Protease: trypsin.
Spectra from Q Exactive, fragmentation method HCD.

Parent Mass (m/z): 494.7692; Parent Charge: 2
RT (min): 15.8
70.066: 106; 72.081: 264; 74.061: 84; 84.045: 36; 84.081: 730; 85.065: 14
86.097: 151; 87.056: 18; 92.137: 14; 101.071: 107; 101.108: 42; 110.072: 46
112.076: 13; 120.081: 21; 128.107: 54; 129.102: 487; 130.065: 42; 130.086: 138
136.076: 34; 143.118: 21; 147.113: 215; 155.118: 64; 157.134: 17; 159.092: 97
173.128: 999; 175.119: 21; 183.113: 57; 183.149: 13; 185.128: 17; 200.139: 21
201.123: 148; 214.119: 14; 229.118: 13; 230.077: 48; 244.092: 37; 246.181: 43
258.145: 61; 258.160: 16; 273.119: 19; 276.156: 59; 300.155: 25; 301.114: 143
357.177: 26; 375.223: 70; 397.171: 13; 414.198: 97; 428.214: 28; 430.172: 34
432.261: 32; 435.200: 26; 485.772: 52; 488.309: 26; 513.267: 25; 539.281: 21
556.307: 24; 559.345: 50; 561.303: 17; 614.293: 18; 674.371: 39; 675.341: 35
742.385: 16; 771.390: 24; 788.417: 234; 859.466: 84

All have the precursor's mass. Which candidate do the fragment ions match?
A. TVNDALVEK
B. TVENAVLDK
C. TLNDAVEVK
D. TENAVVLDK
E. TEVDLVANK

Choice A, TVNDALVEK. Ion matches (b and y): 8 for A, 4 for B, 3 for C, 2 for D and 1 for E.

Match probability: 99%
Annotated peaks: {"72.081": "immonium V", "74.061": "a1", "84.045": "immonium E-18", "84.081": "immonium K-17", "86.097": "immonium L/I", "87.056": "immonium N", "101.108": "immonium K", "129.102": "y1-18", "130.086": "y1-17", "147.113": "y1", "157.134": "int. AL-28", "173.128": "a2", "183.113": "b2-18", "185.128": "int. AL", "201.123": "b2", "214.119": "int. VN", "229.118": "int. VE", "230.077": "int. ND", "258.145": "y2-18", "276.156": "y2", "300.155": "int. DAL", "301.114": "int. NDA", "375.223": "y3", "414.198": "int. NDAL", "488.309": "y4", "559.345": "y5", "674.371": "y6", "771.390": "y7-17", "788.417": "y7"}